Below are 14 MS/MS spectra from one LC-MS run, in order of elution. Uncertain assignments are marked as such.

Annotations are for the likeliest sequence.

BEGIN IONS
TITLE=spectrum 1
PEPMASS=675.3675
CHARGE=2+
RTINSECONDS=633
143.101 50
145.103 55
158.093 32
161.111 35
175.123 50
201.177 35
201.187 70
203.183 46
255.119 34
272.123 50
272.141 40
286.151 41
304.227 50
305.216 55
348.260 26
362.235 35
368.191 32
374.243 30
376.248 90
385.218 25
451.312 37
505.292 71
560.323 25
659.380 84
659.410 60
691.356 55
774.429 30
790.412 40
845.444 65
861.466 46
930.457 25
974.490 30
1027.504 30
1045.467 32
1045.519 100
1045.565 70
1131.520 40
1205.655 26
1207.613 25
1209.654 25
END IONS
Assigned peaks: 560.323 y5, 659.380 y6, 845.444 y8, 974.490 y9, 376.248 b1, 505.292 b2, 691.356 b4, 790.412 b5, 861.466 b6, 158.093 y1-NH3, 385.218 y3-NH3, 348.260 a1
Best hit: [+304.2054]-AEADVASLNR (99%)
Mods: an iTRAQ 8-plex tag on the N-terminus; Mass error: -3.6 ppm; Stretches of unproven order: A3-D4, S7-R10

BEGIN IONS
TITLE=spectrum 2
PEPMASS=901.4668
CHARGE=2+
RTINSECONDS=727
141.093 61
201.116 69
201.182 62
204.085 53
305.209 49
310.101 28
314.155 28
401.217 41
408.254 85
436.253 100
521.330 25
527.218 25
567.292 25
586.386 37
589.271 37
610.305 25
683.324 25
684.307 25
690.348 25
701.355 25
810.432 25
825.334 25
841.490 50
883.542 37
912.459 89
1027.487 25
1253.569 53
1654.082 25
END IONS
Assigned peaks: 401.217 y3, 912.459 y9, 1027.487 y10, 436.253 b1
Best hit: [+304.2054]-MIPEDGPAAQSPER (90%)
Mods: an iTRAQ 8-plex tag on the N-terminus; Mass error: +11.5 ppm; Species: Rattus norvegicus; Stretches of unproven order: I2-E4, G6-S11, P12-R14

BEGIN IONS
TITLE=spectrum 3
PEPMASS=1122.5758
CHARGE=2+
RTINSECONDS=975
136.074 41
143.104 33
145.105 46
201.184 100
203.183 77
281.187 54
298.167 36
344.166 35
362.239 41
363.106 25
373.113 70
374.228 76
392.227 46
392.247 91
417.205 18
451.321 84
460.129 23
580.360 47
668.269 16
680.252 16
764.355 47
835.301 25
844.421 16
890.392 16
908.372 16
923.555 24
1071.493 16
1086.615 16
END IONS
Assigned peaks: 451.321 y1, 580.360 y2, 923.555 y5, 1086.615 y6, 392.247 b1, 764.355 b4, 1071.493 b7, 890.392 b6-H2O, 136.074 immonium Y
Best hit: [+304.2054]-SPC[+57.0215]DSGYSYETIEK[+304.2054] (90%)
Mods: an iTRAQ 8-plex tag on the N-terminus, carbamidomethylation on C3 and an iTRAQ 8-plex tag on K14; Mass error: +22.0 ppm; Species: Rattus norvegicus; Stretches of unproven order: P2-D4, S5-Y7, E10-I12

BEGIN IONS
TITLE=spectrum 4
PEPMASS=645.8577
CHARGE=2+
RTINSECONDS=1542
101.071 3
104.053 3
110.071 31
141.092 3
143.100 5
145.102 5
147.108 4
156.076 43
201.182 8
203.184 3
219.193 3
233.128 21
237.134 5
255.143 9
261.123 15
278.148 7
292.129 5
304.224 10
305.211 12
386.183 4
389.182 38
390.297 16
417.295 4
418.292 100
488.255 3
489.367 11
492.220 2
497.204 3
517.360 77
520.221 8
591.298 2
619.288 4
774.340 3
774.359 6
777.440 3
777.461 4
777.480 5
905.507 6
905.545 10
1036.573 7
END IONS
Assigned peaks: 156.076 y1, 255.143 y2, 386.183 y3, 774.359 y6, 418.292 b1, 517.360 b2, 777.480 b4, 905.545 b5, 1036.573 b6, 237.134 y2-H2O, 390.297 a1, 489.367 a2, 233.128 int PY-CO, 261.123 int PY, 292.129 int YQ, 389.182 int PYQ, 520.221 int PYQM, 619.288 int PYQMV, 101.071 immonium Q, 104.053 immonium M, 110.071 immonium H, 305.211 intact tag
Best hit: [+304.2054]-LVPYQMVH (99%)
Mods: an iTRAQ 8-plex tag on the N-terminus; Mass error: -7.8 ppm; Species: Rattus norvegicus; Stretches of unproven order: P3-Y4

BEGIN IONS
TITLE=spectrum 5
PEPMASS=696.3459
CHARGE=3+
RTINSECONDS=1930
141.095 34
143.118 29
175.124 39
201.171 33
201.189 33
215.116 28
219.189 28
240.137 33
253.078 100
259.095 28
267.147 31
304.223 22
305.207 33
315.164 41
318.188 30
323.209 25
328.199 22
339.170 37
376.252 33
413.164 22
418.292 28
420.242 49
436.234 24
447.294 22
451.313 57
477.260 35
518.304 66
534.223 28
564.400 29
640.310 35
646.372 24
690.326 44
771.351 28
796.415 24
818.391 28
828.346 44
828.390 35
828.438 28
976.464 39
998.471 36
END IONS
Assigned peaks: 690.326 y6, 818.391 y7, 976.464 y9, 420.242 b1, 477.260 b2, 771.351 b4, 828.390 b5
Best hit: [+304.2054]-DGYMGIGLSAQGVNMNR (90%)
Mods: an iTRAQ 8-plex tag on the N-terminus; Mass error: -4.0 ppm; Stretches of unproven order: Y3-M4, I6-L8, S9-A10, G12-R17

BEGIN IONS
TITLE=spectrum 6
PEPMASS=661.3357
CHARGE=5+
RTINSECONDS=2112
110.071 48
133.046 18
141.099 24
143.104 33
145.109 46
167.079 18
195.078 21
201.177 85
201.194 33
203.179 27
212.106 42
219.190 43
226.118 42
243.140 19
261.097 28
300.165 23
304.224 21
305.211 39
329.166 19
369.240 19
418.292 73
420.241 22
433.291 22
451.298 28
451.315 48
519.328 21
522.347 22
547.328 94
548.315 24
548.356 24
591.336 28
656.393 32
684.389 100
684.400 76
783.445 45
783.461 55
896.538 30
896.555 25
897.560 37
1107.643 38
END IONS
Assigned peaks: 451.315 y1, 418.292 b1, 547.328 b2, 684.400 b3, 783.461 b4, 896.555 b5, 1107.643 b7, 656.393 a3, 110.071 immonium H, 305.211 intact tag
Best hit: [+304.2054]-LEHVLPNPQLLC[+57.0215]C[+57.0215]DNTQNDANTK[+304.2054] (90%)
Mods: an iTRAQ 8-plex tag on the N-terminus, carbamidomethylation on C12, carbamidomethylation on C13 and an iTRAQ 8-plex tag on K23; Mass error: -6.8 ppm; Stretches of unproven order: P6-N7, P8-T22

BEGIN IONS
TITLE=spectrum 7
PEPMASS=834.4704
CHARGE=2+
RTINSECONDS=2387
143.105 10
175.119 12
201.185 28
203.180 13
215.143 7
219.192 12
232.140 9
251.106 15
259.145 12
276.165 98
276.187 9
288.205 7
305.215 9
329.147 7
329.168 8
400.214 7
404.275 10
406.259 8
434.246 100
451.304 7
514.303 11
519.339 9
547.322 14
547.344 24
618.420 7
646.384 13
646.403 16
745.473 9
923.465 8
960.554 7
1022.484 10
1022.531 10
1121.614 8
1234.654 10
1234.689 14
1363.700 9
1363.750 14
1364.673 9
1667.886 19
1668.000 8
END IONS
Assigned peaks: 175.119 y1, 276.165 y2, 923.465 y8, 1022.531 y9, 1121.614 y10, 1234.689 y11, 547.344 b2, 646.403 b3, 745.473 b4, 960.554 b6, 259.145 y2-NH3, 406.259 a1, 519.339 a2, 618.420 a3, 305.215 intact tag
Best hit: [+304.2054]-ELVVTNLGFDTR (99%)
Mods: an iTRAQ 8-plex tag on the N-terminus; Mass error: +3.9 ppm; Species: Rattus norvegicus; Stretches of unproven order: T5-N6, L7-D10

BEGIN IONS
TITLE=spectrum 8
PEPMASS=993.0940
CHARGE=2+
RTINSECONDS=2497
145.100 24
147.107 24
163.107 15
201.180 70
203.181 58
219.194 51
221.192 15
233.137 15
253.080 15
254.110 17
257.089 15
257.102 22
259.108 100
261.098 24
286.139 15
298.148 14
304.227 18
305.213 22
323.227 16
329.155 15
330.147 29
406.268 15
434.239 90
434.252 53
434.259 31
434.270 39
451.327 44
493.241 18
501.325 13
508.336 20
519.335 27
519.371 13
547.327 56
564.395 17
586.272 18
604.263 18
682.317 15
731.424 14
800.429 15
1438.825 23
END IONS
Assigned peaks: 451.327 y1, 564.395 y2, 1438.825 y11, 434.252 b1, 731.424 b4, 406.268 a1, 519.335 a2, 305.213 intact tag
Best hit: [+304.2054]-ELPSSFGQLSALK[+304.2054] (85%)
Mods: an iTRAQ 8-plex tag on the N-terminus and an iTRAQ 8-plex tag on K13; Mass error: +14.1 ppm; Species: Rattus norvegicus; Stretches of unproven order: P3-S4, S5-A11

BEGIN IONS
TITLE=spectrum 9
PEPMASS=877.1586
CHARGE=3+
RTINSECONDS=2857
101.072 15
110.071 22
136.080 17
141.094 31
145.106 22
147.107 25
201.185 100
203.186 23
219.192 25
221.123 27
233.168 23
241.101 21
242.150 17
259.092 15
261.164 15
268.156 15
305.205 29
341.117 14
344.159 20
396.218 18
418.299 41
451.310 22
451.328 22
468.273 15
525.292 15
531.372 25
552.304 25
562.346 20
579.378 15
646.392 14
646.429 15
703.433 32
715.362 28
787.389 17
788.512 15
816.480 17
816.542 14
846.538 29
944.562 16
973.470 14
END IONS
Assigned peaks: 451.310 y1, 579.378 y2, 846.538 y5, 418.299 b1, 531.372 b2, 703.433 b4, 944.562 b6, 562.346 y2-NH3, 101.072 immonium Q
Best hit: [+304.2054]-LLDGIQDNYTFAQPGIQK[+304.2054] (90%)
Mods: an iTRAQ 8-plex tag on the N-terminus and an iTRAQ 8-plex tag on K18; Mass error: +6.3 ppm; Species: Rattus norvegicus; Stretches of unproven order: D3-G4, I5-Q6, D7-Q13, P14-I16

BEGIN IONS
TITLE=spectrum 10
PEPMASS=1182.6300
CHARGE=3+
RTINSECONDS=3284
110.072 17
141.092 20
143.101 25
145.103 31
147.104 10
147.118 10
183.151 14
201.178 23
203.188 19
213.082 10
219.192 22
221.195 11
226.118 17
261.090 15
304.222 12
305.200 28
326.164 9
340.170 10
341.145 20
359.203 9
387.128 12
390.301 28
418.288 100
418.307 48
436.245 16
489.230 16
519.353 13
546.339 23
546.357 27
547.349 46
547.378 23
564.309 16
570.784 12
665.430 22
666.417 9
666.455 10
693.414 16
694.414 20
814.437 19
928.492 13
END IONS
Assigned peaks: 359.203 y3, 436.245 b1, 564.309 b2, 814.437 b4, 928.492 b5, 570.784 b7++, 110.072 immonium H
Best hit: [+304.2054]-MQHLNPDPQLIPDQITTDINPEC[+57.0215]LVSPR (60%)

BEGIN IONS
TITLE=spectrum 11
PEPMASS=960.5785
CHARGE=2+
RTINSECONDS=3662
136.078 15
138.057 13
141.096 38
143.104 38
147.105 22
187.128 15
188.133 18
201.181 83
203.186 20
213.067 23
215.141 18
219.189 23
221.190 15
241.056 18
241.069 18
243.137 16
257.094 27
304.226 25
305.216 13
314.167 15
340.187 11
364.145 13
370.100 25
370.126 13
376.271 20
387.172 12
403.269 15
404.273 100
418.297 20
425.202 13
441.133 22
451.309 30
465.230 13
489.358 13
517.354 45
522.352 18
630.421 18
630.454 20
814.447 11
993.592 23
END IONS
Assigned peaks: 522.352 y2, 814.447 y4, 630.454 b3, 993.592 b6, 136.078 immonium Y
Best hit: [+304.2054]-VLLYEALEYAK[+304.2054] (90%)
Mods: an iTRAQ 8-plex tag on the N-terminus and an iTRAQ 8-plex tag on K11; Mass error: +10.2 ppm; Species: Rattus norvegicus; Stretches of unproven order: V1-L3, Y4-A6, E8-Y9, A10-K11

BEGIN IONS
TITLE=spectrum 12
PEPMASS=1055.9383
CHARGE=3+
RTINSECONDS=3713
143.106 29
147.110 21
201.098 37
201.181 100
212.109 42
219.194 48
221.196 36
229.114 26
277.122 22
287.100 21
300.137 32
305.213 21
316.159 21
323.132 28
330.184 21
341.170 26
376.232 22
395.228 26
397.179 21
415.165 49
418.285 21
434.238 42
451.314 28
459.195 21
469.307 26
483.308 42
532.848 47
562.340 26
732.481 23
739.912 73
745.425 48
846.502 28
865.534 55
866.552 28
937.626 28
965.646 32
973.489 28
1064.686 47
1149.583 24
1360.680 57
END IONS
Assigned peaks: 745.425 y7, 1149.583 y10, 1360.680 y12, 866.552 b2, 483.308 b3++, 1064.686 b4, 532.848 b4++, 937.626 a3, 300.137 int PMA, 415.165 int PMAD, 305.213 intact tag
Best hit: [+304.2054]-EK[+304.2054]VVPMADIITPNQFEAELLSGR (90%)
Mods: an iTRAQ 8-plex tag on the N-terminus and an iTRAQ 8-plex tag on K2; Mass error: +17.9 ppm; Stretches of unproven order: E1-K2, P5-T11, P12-N13, Q14-E16, A17-R23

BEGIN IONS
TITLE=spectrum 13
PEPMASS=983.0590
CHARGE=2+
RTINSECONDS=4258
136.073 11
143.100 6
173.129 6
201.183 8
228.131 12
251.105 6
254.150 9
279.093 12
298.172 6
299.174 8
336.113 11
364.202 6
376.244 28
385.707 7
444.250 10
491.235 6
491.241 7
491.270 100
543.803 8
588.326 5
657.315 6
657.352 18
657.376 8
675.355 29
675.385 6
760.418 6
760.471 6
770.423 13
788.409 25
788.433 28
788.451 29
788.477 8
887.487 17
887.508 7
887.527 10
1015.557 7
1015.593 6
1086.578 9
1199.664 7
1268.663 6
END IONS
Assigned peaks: 376.244 b1, 491.270 b2, 588.326 b3, 675.355 b4, 788.451 b5, 887.508 b6, 1015.557 b7, 1086.578 b8, 1199.664 b9, 657.352 b4-H2O, 770.423 b5-H2O, 228.131 int VQ, 279.093 int YD, 298.172 int PSI, 136.073 immonium Y
Best hit: [+304.2054]-ADPSIVQALSLYDGLV (90%)
Mods: an iTRAQ 8-plex tag on the N-terminus; Mass error: +13.3 ppm; Species: Rattus norvegicus; Stretches of unproven order: S10-V16

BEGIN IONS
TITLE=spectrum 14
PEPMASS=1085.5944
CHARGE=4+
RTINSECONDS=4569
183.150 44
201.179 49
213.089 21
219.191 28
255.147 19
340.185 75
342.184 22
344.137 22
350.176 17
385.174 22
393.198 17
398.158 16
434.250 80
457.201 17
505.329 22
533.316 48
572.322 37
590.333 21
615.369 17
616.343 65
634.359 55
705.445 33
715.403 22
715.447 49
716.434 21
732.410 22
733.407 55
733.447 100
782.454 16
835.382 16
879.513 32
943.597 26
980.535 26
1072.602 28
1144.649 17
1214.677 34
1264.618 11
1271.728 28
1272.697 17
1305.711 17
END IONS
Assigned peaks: 782.454 y4, 879.513 y5, 980.535 y6, 434.250 b1, 533.316 b2, 634.359 b3, 733.447 b4, 1072.602 b7, 1214.677 b9, 1271.728 b10, 1305.711 y11-H2O, 616.343 b3-H2O, 505.329 a2, 340.185 int PLE
Best hit: [+304.2054]-EVTVPLEAAGPLVSDMTAILETEMTLGGGTATPTETK[+304.2054] (90%)
Mods: an iTRAQ 8-plex tag on the N-terminus and an iTRAQ 8-plex tag on K37; Mass error: +18.4 ppm; Species: Rattus norvegicus; Stretches of unproven order: P5-E7, P11-A31, T34-K37

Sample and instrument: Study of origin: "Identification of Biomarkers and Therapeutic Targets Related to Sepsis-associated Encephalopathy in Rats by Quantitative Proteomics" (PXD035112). The sample under study is from Rattus norvegicus. The study looks for brain proteins altered in sepsis-associated encephalopathy in a rat model. Rats got cecal ligation and puncture (CLP) or sham surgery, whole brains were taken 24 h later, and pooled brain lysates from both groups were compared by isobaric-labelled quantitative proteomics. The sample: strain: Sprague-Dawley; material: whole brain tissue; time: 24 h after surgery; mixed groups: cecal ligation and puncture sepsis and sham surgery. Cleaved with trypsin. The instrument was TripleTOF 5600.